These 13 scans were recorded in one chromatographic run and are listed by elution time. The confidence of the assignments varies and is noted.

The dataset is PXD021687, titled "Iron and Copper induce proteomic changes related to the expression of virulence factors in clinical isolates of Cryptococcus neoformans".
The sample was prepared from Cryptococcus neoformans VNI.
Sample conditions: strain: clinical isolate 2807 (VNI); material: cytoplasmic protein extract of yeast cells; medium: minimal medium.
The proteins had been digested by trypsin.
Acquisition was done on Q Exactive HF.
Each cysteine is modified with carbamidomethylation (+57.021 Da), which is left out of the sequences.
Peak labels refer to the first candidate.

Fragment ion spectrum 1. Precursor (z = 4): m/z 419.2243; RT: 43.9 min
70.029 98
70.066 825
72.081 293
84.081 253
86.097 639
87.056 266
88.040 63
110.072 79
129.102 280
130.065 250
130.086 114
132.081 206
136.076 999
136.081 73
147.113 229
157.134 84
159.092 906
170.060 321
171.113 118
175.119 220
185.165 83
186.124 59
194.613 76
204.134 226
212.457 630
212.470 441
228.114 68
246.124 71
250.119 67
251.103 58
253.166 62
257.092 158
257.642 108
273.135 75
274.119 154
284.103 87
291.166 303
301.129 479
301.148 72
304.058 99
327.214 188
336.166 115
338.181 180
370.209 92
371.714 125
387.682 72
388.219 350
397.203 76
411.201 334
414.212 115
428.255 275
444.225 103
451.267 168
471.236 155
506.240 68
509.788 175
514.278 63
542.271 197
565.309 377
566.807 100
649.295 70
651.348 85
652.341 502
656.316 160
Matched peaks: 147.113 [y1+ +K], 204.134 [y2+ +G], 291.166 [y3+ +S], 388.219 [y4+ +P], 194.613 [y4++], 371.714 [y7++ +RPT], 428.255 [y8++ +I], 509.788 [y9++ +Y], 566.807 [y10++ +N], 301.129 [b2+ +YH], 414.212 [b3+ +L], 471.236 [b4+ +G], 542.271 [b5+ +A], 656.316 [b6+ +N], 129.102 [y1-H2O+], 130.086 [y1-NH3+], 186.124 [y2-H2O+], 370.209 [y4-H2O+], 273.135 [a2+], 514.278 [a5+], 171.113 [int. LG], 70.066 [P immonium], 84.081 [K-NH3 immonium], 86.097 [L/I immonium], 87.056 [N immonium], 110.072 [H immonium], 136.076 [Y immonium]
Best match: YHLGANYIRPTPSGK
Probability: 99%
Not ruled out: none
Taxon: Cryptococcus neoformans
Neutral mass: 1672.868 Da

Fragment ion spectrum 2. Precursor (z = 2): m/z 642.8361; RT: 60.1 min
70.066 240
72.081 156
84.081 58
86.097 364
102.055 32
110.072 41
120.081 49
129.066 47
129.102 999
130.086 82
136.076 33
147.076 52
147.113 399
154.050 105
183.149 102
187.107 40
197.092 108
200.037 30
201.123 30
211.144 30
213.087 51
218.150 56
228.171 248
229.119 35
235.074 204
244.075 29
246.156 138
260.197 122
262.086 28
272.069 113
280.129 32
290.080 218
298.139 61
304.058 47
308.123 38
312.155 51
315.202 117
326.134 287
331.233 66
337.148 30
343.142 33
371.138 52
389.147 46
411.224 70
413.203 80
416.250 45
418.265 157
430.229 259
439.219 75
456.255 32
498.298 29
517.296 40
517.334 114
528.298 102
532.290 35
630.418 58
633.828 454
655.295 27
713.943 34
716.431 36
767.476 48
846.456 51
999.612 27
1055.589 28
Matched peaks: 147.113 [y1+ +K], 260.197 [y2+ +L], 331.233 [y3+ +A], 418.265 [y4+ +S], 517.334 [y5+ +V], 630.418 [y6+ +L], 767.476 [y7+ +H], 498.298 [y9++ +VE], 290.080 [b2+ +EC], 389.147 [b3+ +V], 129.102 [y1-H2O+], 130.086 [y1-NH3+], 272.069 [b2-H2O+], 371.138 [b3-H2O+], 102.055 [a1+], 262.086 [a2+], 633.828 [precursor-H2O++], 72.081 [V immonium], 84.081 [K-NH3 immonium], 86.097 [L/I immonium], 110.072 [H immonium]
Best match: ECVEHLVSALK
Probability: 99%
Not ruled out: none
Taxon: Cryptococcus neoformans
Neutral mass: 1283.658 Da

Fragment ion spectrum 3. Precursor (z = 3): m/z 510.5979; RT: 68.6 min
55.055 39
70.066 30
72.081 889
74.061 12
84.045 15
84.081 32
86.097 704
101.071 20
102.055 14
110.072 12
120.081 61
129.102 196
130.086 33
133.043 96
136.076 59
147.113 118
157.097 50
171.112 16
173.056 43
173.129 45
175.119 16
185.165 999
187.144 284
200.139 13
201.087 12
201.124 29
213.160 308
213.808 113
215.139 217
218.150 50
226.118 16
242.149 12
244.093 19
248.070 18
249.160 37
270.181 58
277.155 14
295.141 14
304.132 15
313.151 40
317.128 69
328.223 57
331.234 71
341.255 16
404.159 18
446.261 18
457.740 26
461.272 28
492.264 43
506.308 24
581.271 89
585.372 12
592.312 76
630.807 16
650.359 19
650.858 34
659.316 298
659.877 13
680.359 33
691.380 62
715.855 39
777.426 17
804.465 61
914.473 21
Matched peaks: 147.113 [y1+ +K], 74.061 [y1++], 218.150 [y2+ +A], 331.234 [y3+ +L], 446.261 [y4+ +D], 680.359 [y6+ +SF], 914.473 [y8+ +PH], 457.740 [y8++], 581.271 [y10++ +CS], 630.807 [y11++ +V], 659.316 [y12++ +G], 715.855 [y13++ +L], 213.160 [b2+ +VL], 270.181 [b3+ +G], 129.102 [y1-H2O+], 130.086 [y1-NH3+], 200.139 [y2-H2O+], 201.124 [y2-NH3+], 185.165 [a2+], 157.097 [int. GV], 171.112 [int. LG], 248.070 [int. CS], 317.128 [int. GVC], 404.159 [int. GVCS], 70.066 [P immonium], 72.081 [V immonium], 84.081 [K-NH3 immonium], 86.097 [L/I immonium], 110.072 [H immonium], 120.081 [F immonium], 133.043 [C(cam) immonium]
Best match: VLGVCSPHSFDLAK
Probability: 99%
Not ruled out: none
Taxon: Cryptococcus neoformans
Neutral mass: 1528.772 Da
Likely also present: TLLVMGGVTK, 2+, precursor 509.80. Ions: 215.139 [b2+], 328.223 [b3+], 461.272 [y5+], 592.312 [y6+], 691.380 [y7+], 804.465 [y8+]

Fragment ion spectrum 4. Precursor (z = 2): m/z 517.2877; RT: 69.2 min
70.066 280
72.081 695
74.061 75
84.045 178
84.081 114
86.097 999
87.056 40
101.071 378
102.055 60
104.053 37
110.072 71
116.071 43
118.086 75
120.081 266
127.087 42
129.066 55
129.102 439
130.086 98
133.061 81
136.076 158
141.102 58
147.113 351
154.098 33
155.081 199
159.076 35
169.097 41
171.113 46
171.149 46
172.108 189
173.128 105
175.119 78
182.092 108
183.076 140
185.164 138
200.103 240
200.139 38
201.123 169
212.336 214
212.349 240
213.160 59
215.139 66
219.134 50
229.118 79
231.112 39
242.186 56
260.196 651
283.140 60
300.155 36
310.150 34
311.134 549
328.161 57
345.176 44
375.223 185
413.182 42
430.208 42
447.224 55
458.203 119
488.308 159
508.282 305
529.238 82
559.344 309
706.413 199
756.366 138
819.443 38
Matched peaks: 147.113 [y1+ +K], 260.196 [y2+ +I], 375.223 [y3+ +D], 488.308 [y4+ +L], 559.344 [y5+ +A], 706.413 [y6+ +F], 200.103 [b2+ +QA], 328.161 [b3+ +Q], 129.102 [y1-H2O+], 130.086 [y1-NH3+], 242.186 [y2-H2O+], 182.092 [b2-H2O+], 183.076 [b2-NH3+], 310.150 [b3-H2O+], 311.134 [b3-NH3+], 458.203 [b4-NH3+], 529.238 [b5-NH3+], 756.366 [b7-H2O+], 101.071 [a1+], 172.108 [a2+], 508.282 [precursor-H2O++], 201.123 [int. LD-CO], 229.118 [int. LD], 300.155 [int. ALD], 447.224 [int. FALD], 84.045 [Q-NH3 immonium], 84.081 [K-NH3 immonium], 86.097 [L/I immonium], 120.081 [F immonium]
Best match: QAQFALDIK
Probability: 99%
Not ruled out: none
Taxon: Cryptococcus neoformans
Neutral mass: 1032.561 Da

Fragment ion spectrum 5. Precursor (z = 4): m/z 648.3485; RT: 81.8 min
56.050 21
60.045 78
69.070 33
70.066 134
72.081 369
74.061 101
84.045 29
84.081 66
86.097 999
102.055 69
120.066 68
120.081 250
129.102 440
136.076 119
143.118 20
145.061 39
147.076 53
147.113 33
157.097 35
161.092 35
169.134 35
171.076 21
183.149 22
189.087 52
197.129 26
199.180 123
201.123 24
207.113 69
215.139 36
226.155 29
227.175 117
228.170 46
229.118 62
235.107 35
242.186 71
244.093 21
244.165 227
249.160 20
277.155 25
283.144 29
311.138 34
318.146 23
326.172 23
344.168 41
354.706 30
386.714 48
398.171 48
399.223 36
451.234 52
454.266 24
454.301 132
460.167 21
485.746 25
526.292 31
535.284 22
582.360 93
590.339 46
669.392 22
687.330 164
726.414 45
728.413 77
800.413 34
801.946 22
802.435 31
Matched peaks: 147.113 [y1+ +K], 74.061 [y1++], 244.165 [y2+ +P], 454.301 [y4+ +PL], 582.360 [y6+ +GA], 669.392 [y7+ +S], 726.414 [y8+ +G], 526.292 [y11++ +PVE], 590.339 [y12++ +K], 728.413 [y14++ +YL], 801.946 [y15++ +F], 228.170 [b2+ +VK], 687.330 [b6+], 344.168 [b6++], 800.413 [b7+ +I], 451.234 [b8++ +T], 129.102 [y1-H2O+], 226.155 [y2-H2O+], 354.706 [y8-H2O++], 485.746 [b9-H2O++], 145.061 [int. GS], 161.092 [int. TS-CO], 169.134 [int. PV-CO], 171.076 [int. TS-H2O], 189.087 [int. TS], 197.129 [int. PV], 201.123 [int. VE-CO], 207.113 [int. SF-CO], 215.139 [int. IT], 229.118 [int. VE], 235.107 [int. SF], 242.186 [int. LK], 244.093 [int. NE], 249.160 [int. YL-CO], 277.155 [int. YL], 283.144 [int. FY-CO], 311.138 [int. FY], 326.172 [int. PVE], 398.171 [int. SFY], 454.266 [int. KPVE], 460.167 [int. ESNE], 60.045 [S immonium], 70.066 [P immonium], 72.081 [V immonium], 84.045 [E-H2O immonium], 84.081 [K-NH3 immonium], 86.097 [L/I immonium], 102.055 [E immonium], 120.081 [F immonium], 136.076 [Y immonium]
Best match: VKESNEITSFYLKPVEGSGAPLPK
Probability: 99%
Not ruled out: none
Taxon: Cryptococcus neoformans
Neutral mass: 2589.365 Da

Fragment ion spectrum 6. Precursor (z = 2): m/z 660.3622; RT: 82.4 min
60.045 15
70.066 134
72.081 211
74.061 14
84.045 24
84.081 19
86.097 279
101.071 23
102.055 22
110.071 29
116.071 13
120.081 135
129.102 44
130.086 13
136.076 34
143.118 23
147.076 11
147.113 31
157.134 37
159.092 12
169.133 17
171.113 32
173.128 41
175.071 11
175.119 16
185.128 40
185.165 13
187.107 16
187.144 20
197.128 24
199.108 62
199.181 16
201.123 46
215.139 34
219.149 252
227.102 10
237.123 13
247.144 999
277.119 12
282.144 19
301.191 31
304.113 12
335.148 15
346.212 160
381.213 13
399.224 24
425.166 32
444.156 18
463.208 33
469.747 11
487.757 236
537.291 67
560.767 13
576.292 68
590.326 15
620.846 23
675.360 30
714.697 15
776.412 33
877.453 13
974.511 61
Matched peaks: 175.119 [y1+ +R], 335.148 [y2+ +C], 463.208 [y3+ +Q], 576.292 [y4+ +L], 675.360 [y5+ +V], 776.412 [y6+ +T], 877.453 [y7+ +T], 974.511 [y8+ +P], 487.757 [y8++], 537.291 [y9++ +V], 247.144 [b2+ +VF], 346.212 [b3+ +V], 219.149 [a2+], 169.133 [int. VP-CO], 171.113 [int. PT-CO], 173.128 [int. TV-CO], 197.128 [int. VP], 199.108 [int. PT], 201.123 [int. TV], 399.224 [int. VPTT], 70.066 [P immonium], 72.081 [V immonium], 74.061 [T immonium], 84.045 [Q-NH3 immonium], 86.097 [L/I immonium], 101.071 [Q immonium], 120.081 [F immonium]
Best match: VFVPTTVLQCR
Probability: 99%
Not ruled out: none
Taxon: Cryptococcus neoformans
Neutral mass: 1318.710 Da

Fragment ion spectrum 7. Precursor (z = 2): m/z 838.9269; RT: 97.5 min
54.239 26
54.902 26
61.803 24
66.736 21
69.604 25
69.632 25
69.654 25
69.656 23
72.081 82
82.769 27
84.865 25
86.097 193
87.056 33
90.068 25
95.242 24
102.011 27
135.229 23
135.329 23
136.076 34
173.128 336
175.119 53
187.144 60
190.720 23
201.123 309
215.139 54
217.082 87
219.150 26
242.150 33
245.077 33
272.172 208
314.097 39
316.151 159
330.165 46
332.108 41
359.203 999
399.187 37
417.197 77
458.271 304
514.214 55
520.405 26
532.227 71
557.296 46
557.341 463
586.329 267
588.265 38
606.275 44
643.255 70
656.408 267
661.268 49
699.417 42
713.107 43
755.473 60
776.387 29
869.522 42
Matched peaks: 175.119 [y1+ +R], 272.172 [y2+ +P], 359.203 [y3+ +S], 458.271 [y4+ +V], 557.341 [y5+ +V], 656.408 [y6+ +V], 755.473 [y7+ +V], 869.522 [y8+ +N], 201.123 [b2+ +SL], 316.151 [b3+ +D], 417.197 [b4+ +T], 532.227 [b5+ +D], 661.268 [b6+ +E], 399.187 [b4-H2O+], 514.214 [b5-H2O+], 643.255 [b6-H2O+], 173.128 [a2+], 217.082 [int. DT], 245.077 [int. DE], 314.097 [int. DTD-H2O], 332.108 [int. DTD], 72.081 [V immonium], 86.097 [L/I immonium], 87.056 [N immonium]
Best match: SLDTDEFNVVVVSPR
Probability: 99%
Not ruled out: none
Taxon: Cryptococcus neoformans
Neutral mass: 1675.839 Da
Likely also present: TLDEFVATTIPSQVR, 2+, precursor 838.95. Ions: 215.139 [b2+], 330.165 [b3+], 586.329 [y5+], 606.275 [b5+], 699.417 [y6+], 776.387 [b7+]

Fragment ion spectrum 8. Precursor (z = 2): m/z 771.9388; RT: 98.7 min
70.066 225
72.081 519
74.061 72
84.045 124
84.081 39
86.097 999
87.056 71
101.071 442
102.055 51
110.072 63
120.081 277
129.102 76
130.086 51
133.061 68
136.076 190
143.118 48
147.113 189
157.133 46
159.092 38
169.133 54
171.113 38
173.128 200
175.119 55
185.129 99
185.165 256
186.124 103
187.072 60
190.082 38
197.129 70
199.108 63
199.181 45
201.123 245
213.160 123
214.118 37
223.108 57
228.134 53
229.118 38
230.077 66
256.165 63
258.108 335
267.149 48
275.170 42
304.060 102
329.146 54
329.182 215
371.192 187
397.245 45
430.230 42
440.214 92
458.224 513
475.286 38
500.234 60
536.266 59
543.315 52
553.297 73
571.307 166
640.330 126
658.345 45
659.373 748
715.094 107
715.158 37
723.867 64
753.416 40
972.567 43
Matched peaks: 147.113 [y1+ +K], 275.170 [y2+ +Q], 475.286 [y4+ +SL], 659.373 [y6+ +PS], 972.567 [y9+ +SLL], 201.123 [b2+ +SL], 329.182 [b3+ +Q], 458.224 [b4+ +E], 571.307 [b5+ +I], 658.345 [b6+ +S], 129.102 [y1-H2O+], 130.086 [y1-NH3+], 440.214 [b4-H2O+], 553.297 [b5-H2O+], 640.330 [b6-H2O+], 753.416 [b7-H2O+], 173.128 [a2+], 430.230 [a4+], 543.315 [a5+], 258.108 [int. QE], 371.192 [int. LQE], 70.066 [P immonium], 84.045 [E-H2O immonium], 84.081 [K-NH3 immonium], 86.097 [L/I immonium], 101.071 [Q immonium], 102.055 [E immonium]
Best match: SLQEISLLPSSLQK
Probability: 99%
Not ruled out: none
Taxon: Cryptococcus neoformans
Neutral mass: 1541.863 Da

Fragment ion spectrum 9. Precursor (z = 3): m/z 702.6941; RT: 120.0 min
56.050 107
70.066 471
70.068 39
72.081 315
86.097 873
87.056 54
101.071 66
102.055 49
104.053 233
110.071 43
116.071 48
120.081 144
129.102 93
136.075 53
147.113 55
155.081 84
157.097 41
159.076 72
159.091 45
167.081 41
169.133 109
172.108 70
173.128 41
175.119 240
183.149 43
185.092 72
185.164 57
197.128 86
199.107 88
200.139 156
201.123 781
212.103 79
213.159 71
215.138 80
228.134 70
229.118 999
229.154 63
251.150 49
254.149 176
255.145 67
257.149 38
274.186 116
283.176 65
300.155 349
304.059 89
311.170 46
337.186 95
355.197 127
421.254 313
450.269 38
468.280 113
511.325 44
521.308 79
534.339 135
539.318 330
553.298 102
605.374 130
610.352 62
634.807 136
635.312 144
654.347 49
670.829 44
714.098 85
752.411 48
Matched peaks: 175.119 [y1+ +R], 274.186 [y2+ +V], 421.254 [y3+ +F], 534.339 [y4+ +L], 605.374 [y5+ +A], 752.411 [y6+ +M[Oxidation]], 634.807 [y11++], 229.118 [b2+ +DI], 300.155 [b3+ +A], 553.298 [b6+ +PGV], 654.347 [b7+ +T], 201.123 [a2+], 129.102 [int. GV-CO], 155.081 [int. PG], 157.097 [int. GV], 167.081 [int. PS-H2O], 185.092 [int. PS], 197.128 [int. TL-H2O], 215.138 [int. TL], 254.149 [int. PGV], 355.197 [int. PGVT], 468.280 [int. PGVTL], 539.318 [int. PGVTLA], 70.066 [P immonium], 72.081 [V immonium], 86.097 [L/I immonium], 87.056 [N immonium], 104.053 [M immonium], 120.081 [F immonium], 635.312 [y11++ 13C]
Best match: DIAPGVTLAPSMSNM[Oxidation]ALFVR
Probability: 90%
Not ruled out: DIAPGVTLAPSM[Oxidation]SNMALFVR (confidence 5%)
These differ only in where the modification sits.
Taxon: Cryptococcus neoformans
Neutral mass: 2105.060 Da

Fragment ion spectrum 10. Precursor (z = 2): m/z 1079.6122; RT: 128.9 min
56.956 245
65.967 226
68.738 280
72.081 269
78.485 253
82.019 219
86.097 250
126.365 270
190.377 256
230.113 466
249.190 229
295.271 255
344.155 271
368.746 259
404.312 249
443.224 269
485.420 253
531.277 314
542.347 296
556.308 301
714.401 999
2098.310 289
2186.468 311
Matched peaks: 556.308 [b5+], 72.081 [V immonium], 86.097 [L/I immonium]
Best match: LVTNQYTPLDNTVVLNLIK
Probability: 60%
Not ruled out: none
Neutral mass: 2157.210 Da

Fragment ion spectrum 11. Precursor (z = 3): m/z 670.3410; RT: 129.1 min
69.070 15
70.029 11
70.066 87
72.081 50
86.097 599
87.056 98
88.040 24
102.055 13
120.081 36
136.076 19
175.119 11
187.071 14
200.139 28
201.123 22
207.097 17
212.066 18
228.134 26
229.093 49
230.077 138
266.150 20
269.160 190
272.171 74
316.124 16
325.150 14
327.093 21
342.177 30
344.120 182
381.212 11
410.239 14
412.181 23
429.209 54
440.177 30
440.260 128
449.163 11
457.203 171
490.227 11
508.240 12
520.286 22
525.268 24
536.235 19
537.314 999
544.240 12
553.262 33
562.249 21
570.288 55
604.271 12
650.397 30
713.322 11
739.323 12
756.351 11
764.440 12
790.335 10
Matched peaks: 175.119 [y1+ +R], 272.171 [y2+ +P], 440.260 [y4+ +PA], 537.314 [y5+ +P], 269.160 [y5++], 650.397 [y6+ +I], 764.440 [y7+ +N], 230.077 [b2+ +DN], 344.120 [b3+ +N], 457.203 [b4+ +L], 570.288 [b5+ +L], 756.351 [b7+ +GE], 520.286 [y5-NH3+], 212.066 [b2-H2O+], 327.093 [b3-NH3+], 440.177 [b4-NH3+], 553.262 [b5-NH3+], 739.323 [b7-NH3+], 88.040 [a1+], 316.124 [a3+], 429.209 [a4+], 187.071 [int. GE], 200.139 [int. NL-CO], 228.134 [int. NL], 229.093 [int. NN], 266.150 [int. PPA], 342.177 [int. NNL], 449.163 [int. GEFD], 490.227 [int. FDLN], 70.066 [P immonium], 86.097 [L/I immonium], 87.056 [N immonium], 102.055 [E immonium], 120.081 [F immonium]
Best match: DNNLLGEFDLNNIPPAPR
Probability: 99%
Not ruled out: none
Taxon: Cryptococcus neoformans
Neutral mass: 2008.001 Da

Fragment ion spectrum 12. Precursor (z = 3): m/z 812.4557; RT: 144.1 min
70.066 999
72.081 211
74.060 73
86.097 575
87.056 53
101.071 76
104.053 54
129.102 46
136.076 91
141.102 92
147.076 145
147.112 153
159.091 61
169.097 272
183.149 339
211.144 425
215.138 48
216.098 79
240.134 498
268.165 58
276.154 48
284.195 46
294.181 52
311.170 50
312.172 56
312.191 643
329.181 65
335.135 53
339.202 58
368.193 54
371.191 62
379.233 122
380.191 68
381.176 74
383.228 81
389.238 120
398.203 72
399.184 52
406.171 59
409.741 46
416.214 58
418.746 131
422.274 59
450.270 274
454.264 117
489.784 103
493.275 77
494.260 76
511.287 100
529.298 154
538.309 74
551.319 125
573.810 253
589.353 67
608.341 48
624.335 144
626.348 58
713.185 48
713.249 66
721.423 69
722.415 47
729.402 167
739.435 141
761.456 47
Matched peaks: 147.112 [y1+ +K], 74.060 [y1++], 276.154 [y2+ +E], 389.238 [y3+ +L], 589.353 [y5+ +SI], 573.810 [y10++], 624.335 [y11++ +T], 729.402 [y13++ +PI], 216.098 [b2+ +QS], 329.181 [b3+ +L], 416.214 [b4+ +S], 529.298 [b5+ +L], 626.348 [b6+ +P], 739.435 [b7+ +L], 129.102 [y1-H2O+], 311.170 [b3-H2O+], 398.203 [b4-H2O+], 399.184 [b4-NH3+], 511.287 [b5-H2O+], 608.341 [b6-H2O+], 721.423 [b7-H2O+], 101.071 [a1+], 141.102 [int. PA-CO], 169.097 [int. PA], 183.149 [int. LP-CO], 211.144 [int. LP], 215.138 [int. IT], 240.134 [int. PAA], 294.181 [int. PIT-H2O], 312.191 [int. PIT], 379.233 [int. PLPA], 383.228 [int. APIT], 450.270 [int. PLPAA], 551.319 [int. PAAPIT], 70.066 [P immonium], 86.097 [L/I immonium], 87.056 [N immonium]
Best match: QSLSLPLPAAPITPANFQSILEK
Probability: 99%
Not ruled out: none
Taxon: Cryptococcus neoformans
Neutral mass: 2434.345 Da

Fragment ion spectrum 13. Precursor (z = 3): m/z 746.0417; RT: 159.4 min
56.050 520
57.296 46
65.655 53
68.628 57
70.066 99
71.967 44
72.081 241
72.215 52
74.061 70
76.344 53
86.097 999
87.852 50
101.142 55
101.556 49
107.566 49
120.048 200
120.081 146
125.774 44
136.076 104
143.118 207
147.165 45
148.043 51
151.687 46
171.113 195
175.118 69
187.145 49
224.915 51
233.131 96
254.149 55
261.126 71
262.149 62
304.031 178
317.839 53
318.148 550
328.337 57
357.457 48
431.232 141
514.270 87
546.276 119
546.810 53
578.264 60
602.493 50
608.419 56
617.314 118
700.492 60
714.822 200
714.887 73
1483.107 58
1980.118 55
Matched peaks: 175.118 [y1+ +R], 262.149 [y2+ +S], 546.276 [y4+ +HF], 617.314 [y5+ +A], 171.113 [b2+ +GL], 318.148 [b3+ +M[Oxidation]], 431.232 [b4+ +L], 578.264 [b5+ +M[Oxidation]], 254.149 [b3-CH4SO+], 514.270 [b5-CH4SO+], 143.118 [a2+], 233.131 [int. LM[Oxidation]-CO], 261.126 [int. LM[Oxidation]], 74.061 [T immonium], 86.097 [L/I immonium], 120.081 [F immonium]
Best match: GLM[Oxidation]LM[Oxidation]QDTQLIETLAHFSR
Probability: 90%
Not ruled out: none
Taxon: Cryptococcus neoformans
Neutral mass: 2235.103 Da